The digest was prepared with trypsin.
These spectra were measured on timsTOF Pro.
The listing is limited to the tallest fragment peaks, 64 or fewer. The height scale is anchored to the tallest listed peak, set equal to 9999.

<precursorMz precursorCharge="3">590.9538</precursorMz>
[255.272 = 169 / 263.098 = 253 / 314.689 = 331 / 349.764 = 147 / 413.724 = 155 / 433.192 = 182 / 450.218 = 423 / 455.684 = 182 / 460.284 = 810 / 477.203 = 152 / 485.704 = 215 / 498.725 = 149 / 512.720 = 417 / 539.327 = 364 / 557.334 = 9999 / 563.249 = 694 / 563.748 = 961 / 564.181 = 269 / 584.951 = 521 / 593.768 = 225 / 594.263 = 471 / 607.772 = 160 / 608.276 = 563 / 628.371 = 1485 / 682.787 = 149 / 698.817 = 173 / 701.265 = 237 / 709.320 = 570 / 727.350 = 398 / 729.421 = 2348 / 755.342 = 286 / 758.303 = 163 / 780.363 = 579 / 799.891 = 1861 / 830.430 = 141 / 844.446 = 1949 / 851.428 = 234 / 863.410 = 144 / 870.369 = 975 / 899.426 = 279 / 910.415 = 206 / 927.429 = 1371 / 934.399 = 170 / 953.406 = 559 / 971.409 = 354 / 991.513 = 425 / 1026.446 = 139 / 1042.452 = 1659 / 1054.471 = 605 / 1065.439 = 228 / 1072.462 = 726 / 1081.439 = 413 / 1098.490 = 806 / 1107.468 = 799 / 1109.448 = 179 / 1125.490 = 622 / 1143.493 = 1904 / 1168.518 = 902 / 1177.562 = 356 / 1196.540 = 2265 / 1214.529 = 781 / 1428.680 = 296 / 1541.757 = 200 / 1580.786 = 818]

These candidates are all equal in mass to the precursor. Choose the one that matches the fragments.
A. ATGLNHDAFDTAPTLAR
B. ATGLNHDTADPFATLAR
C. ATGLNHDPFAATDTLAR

ATGLNHDAFDTAPTLAR, choice A. The matched b and y ions number 18 for A, 7 for B and 6 for C.

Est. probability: 99%
Assignments: y4 (460.284) | y5 (557.334) | y6 (628.371) | y6^2+ (314.689) | y7 (729.421) | y8 (844.446) | y9 (991.513) | y11 (1177.562) | y13 (1428.680) | y14 (1541.757) | y15^2+ (799.891) | b7 (709.320) | b8 (780.363) | b9 (927.429) | b10 (1042.452) | b11 (1143.493) | b12 (1214.529) | b12^2+ (607.772) | y5-H2O (539.327) | y8-H2O^2+ (413.724) | y15-H2O (1580.786) | b10-H2O^2+ (512.720) | b11-H2O (1125.490) | b11-H2O^2+ (563.249) | b11-NH3^2+ (563.748) | b12-H2O (1196.540) | a9 (899.426) | precursor-H2O^3+ (584.951) | internal FD (263.098)